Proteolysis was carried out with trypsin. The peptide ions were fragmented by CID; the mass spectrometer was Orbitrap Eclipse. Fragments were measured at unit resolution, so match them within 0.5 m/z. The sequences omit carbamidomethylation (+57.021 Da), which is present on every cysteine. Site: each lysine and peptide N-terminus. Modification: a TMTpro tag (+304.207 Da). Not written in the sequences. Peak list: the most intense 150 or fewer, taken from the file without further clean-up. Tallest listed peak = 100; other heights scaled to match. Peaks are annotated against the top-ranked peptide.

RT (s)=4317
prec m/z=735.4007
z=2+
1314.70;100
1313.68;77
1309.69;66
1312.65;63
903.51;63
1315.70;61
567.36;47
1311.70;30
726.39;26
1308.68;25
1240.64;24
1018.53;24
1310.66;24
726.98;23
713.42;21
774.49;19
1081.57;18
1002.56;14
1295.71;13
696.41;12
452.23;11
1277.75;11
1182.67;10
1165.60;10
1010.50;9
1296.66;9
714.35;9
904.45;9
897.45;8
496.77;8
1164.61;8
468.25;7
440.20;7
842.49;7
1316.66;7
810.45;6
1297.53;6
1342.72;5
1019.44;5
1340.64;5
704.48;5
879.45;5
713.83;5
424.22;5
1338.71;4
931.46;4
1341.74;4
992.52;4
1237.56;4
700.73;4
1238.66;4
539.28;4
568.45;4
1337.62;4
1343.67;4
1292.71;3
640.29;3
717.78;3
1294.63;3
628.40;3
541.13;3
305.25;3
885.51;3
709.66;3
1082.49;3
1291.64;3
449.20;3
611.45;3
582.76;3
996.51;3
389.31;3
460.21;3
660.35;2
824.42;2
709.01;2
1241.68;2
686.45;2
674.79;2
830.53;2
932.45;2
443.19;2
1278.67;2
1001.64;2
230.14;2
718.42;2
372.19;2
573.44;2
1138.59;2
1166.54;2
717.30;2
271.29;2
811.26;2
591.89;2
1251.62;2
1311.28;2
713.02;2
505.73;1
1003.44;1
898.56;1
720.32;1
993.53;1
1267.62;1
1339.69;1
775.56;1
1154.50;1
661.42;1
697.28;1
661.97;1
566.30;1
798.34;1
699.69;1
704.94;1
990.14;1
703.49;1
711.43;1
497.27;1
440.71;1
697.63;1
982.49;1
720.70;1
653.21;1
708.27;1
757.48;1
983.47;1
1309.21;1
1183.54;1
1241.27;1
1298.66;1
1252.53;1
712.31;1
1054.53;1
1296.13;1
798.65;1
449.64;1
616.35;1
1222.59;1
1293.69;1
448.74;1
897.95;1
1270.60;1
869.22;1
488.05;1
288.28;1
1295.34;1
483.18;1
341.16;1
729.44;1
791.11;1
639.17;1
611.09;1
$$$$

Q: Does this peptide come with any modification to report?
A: No, nothing to report.

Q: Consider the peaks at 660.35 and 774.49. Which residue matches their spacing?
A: They sit 114.14 apart, and that matches asparagine (N) (residue mass 114.04).

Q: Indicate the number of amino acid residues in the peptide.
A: Length: 10 residues.

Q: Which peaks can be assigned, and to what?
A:
389.31 y3
460.21 y4
660.35 y6
774.49 y7
903.51 y8
1018.53 y9
567.36 b2
696.41 b3
810.45 b4
897.45 b5
1010.50 b6
1081.57 b7
1182.67 b8
1295.71 b9
885.51 y8-H2O
879.45 b5-H2O
992.52 b6-H2O
1164.61 b8-H2O
1165.60 b8-NH3
1277.75 b9-H2O
424.22 a1
539.28 a2
452.23 b1 or y8 2+
726.39 p-H2O 2+
568.45 b2 13C
661.42 y6 13C
697.28 b3 13C
775.56 y7 13C
811.26 b4 13C
904.45 y8 13C
1019.44 y9 13C
1082.49 b7 13C
1166.54 b8-NH3 13C
1183.54 b8 13C

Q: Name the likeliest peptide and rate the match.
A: FDENSLATLR
Confidence in the match: secure

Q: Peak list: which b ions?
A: b2, b3, b4, b5, b6, b7, b8 and b9.

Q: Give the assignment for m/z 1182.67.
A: The ion b8 gives the peak at m/z 1182.67; it corresponds to the first 8 residues (FDENSLAT), charge 1+.